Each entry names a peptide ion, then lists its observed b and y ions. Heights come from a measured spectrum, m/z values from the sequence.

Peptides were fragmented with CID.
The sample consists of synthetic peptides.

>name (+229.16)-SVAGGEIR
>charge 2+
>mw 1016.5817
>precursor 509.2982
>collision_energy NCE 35
peak	mass/charge	I %	ion
1	175.1190	12	y1
2	288.2030	79	y2
3	317.2022	5	b1
4	416.2707	5	b2
5	417.2456	1	y3
6	487.3078	11	b3
7	531.2885	3	y5
8	544.3292	3	b4
9	601.3507	6	b5
10	602.3256	7	y6
11	701.3940	6	y7
12	730.3933	100	b6
13	843.4774	11	b7

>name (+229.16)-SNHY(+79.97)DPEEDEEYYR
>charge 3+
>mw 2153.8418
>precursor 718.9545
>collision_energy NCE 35
peak	mass/charge	I %	ion
1	284.6557	9	b3++
2	317.2022	2	b1
3	338.1823	3	y2
4	406.1705	16	b4++
5	431.2452	7	b2
6	463.6840	100	b5++
7	501.2456	9	y3
8	502.2038	2	y7++
9	512.2104	3	b6++
10	566.7251	2	y8++
11	568.3041	17	b3
12	576.7316	16	b7++
13	615.2515	49	y9++
14	630.2882	9	y4
15	641.2529	13	b8++
16	672.7650	8	y10++
17	698.7664	30	b9++
18	759.3308	13	y5
19	763.2877	9	b10++
20	794.2798	3	y11++
21	811.3337	4	b4
22	827.8090	11	b11++
23	862.8093	3	y12++
24	874.3577	14	y6
25	909.3407	9	b12++
26	919.8307	2	y13++
27	926.3607	79	b5
28	990.8724	5	b13++
29	1003.4003	19	y7
30	1023.4135	1	b6
31	1132.4429	4	y8
32	1152.4561	1	b7
33	1229.4957	40	y9
34	1281.4987	2	b8
35	1344.5226	5	y10

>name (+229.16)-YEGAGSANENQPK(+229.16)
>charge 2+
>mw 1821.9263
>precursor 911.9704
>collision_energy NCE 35
peak	mass/charge	I %	ion
1	376.2757	12	y1
2	393.2336	16	b1
3	473.3285	100	y2
4	522.2761	38	b2
5	579.2976	17	b3
6	601.3871	6	y3
7	622.8253	11	y10++
8	650.3347	23	b4
9	651.3360	5	y11++
10	707.3562	14	b5
11	715.4300	27	y4
12	794.3882	19	b6
13	844.4726	10	y5
14	865.4253	14	b7
15	958.5155	17	y6
16	979.4683	18	b8
17	1029.5526	13	y7
18	1108.5109	28	b9
19	1116.5847	9	y8
20	1173.6061	23	y9
21	1222.5537	23	b10
22	1244.6432	6	y10
23	1301.6647	34	y11
24	1350.6123	60	b11
25	1430.7073	12	y12
26	1447.6652	1	b12